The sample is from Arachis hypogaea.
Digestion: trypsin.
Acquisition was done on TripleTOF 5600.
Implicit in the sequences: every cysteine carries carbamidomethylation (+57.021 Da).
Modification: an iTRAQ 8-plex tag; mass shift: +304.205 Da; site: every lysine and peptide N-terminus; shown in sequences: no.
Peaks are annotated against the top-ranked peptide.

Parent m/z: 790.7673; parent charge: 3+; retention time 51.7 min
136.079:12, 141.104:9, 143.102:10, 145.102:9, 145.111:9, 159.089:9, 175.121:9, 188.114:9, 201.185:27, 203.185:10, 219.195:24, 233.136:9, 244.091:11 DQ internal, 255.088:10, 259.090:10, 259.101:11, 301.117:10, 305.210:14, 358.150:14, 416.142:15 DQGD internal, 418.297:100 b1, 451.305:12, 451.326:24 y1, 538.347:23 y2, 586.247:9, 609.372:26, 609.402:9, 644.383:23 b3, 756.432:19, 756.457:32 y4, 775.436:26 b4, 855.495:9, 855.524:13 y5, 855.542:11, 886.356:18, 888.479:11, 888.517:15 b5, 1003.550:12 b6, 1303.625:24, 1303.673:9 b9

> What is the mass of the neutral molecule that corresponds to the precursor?
The m/z less the proton mass (1.00728), all multiplied by 3, is 2369.280 Da.

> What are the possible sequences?
LPEMIDQGDVLVFASK
Confidence: 0.99